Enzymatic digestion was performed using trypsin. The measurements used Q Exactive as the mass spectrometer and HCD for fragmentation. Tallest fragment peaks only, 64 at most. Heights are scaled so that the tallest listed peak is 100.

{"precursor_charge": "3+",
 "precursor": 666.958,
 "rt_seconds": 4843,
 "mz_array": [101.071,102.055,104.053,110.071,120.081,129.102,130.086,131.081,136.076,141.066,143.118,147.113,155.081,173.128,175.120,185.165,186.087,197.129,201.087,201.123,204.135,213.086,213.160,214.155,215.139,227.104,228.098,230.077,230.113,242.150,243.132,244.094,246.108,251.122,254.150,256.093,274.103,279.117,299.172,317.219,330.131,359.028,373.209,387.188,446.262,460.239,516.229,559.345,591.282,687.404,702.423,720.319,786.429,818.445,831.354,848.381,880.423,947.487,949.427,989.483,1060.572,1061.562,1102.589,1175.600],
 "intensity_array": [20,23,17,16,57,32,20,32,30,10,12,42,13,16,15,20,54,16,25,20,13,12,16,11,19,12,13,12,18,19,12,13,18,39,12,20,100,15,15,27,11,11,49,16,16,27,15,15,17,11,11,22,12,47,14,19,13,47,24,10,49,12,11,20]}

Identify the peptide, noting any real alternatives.
MFAEEEAELTQEMSPEK (prob. 99%)

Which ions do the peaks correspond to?
101.071 is immonium Q, 102.055 is immonium E, 104.053 is immonium M, 120.081 is immonium F, 129.102 is y1-H2O, 130.086 is y1-NH3, 147.113 is y1, 251.122 is a2, 279.117 is b2, 330.131 is AEE internal, 373.209 is y3, 460.239 is y4, 591.282 is y5, 720.319 is y6, 831.354 is y7-NH3, 848.381 is y7, 949.427 is y8

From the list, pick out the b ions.
b2.

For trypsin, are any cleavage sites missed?
None.

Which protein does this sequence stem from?
Nucleotide exchange factor SIL1 (SIL1, Q9H173, Homo sapiens), residues 344 to 360.

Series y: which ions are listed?
y1, y3, y4, y5, y6, y7 and y8.